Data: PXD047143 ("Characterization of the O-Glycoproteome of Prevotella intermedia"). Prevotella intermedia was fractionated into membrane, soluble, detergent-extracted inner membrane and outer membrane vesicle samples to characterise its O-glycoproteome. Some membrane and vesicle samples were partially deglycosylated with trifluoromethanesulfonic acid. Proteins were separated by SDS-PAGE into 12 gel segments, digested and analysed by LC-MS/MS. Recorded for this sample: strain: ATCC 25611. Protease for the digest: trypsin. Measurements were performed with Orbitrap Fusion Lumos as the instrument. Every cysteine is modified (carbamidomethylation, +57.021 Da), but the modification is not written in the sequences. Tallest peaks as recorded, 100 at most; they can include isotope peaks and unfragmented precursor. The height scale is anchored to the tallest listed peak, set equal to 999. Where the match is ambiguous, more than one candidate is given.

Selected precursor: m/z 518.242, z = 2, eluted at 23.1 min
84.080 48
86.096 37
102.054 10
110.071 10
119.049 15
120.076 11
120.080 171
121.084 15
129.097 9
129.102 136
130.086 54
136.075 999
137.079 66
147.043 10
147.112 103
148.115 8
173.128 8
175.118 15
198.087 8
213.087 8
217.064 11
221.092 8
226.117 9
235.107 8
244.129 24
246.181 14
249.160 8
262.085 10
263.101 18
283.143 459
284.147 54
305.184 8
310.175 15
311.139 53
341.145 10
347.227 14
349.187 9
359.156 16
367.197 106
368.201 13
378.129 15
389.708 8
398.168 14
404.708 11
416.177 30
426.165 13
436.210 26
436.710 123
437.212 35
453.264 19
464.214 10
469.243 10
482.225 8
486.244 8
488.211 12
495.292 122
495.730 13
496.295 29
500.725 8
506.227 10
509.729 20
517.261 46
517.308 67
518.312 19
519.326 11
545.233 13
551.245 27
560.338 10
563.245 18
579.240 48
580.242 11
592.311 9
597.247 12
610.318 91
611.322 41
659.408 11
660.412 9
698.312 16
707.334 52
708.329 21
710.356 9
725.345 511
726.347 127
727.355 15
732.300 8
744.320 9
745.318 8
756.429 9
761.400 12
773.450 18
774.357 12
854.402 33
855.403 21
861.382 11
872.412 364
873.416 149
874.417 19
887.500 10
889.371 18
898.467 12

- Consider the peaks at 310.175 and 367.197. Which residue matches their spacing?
  Subtraction gives 57.022, which matches the residue mass of glycine (G) (57.021).

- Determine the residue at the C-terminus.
  Lysine, written K.

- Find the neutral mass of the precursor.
  Mass (neutral) 1034.469 Da, computed as (m/z − 1.00728) × 2.

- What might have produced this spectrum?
  YFDDKGYK
Confidence: 0.99

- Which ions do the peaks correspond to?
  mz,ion
84.080,immonium K-NH3
120.080,immonium F
121.084,immonium F isotope
129.102,y1-H2O+
130.086,y1-NH3+
136.075,immonium Y
137.079,immonium Y isotope
147.112,y1+
148.115,y1+ isotope
221.092,int(GY)
235.107,int(FD-CO)
244.129,int(DK)
263.101,int(FD)
283.143,a2+
284.147,a2+ isotope
310.175,y2+
311.139,b2+
349.187,y3-H2O+
359.156,int(DDK)
367.197,y3+
368.201,y3+ isotope
378.129,int(FDD)
398.168,a3+
416.177,int(DDKG)
426.165,b3+
436.710,y7++
437.212,y7++ isotope
464.214,int(DKGY)
495.292,y4+
496.295,y4+ isotope
506.227,int(FDDK)
509.729,p-NH3++
592.311,y5-H2O+
610.318,y5+
611.322,y5+ isotope
707.334,y6-H2O+
725.345,y6+
726.347,y6+ isotope
727.355,y6+ 2nd isotope
854.402,y7-H2O+
855.403,y7-H2O+ isotope
861.382,a7+
872.412,y7+
873.416,y7+ isotope
874.417,y7+ 2nd isotope
889.371,b7+

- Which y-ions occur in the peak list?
  y1, y2, y3, y4, y5, y6 and y7.

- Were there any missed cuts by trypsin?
  Cleavage did not occur after K5; the total is 1.

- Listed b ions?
  b2, b3 and b7.

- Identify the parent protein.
  Outer membrane protein assembly factor BamA (CTI18_02300, A0A2G8I9N9), residues 161 to 168 (shared; other genes: 12).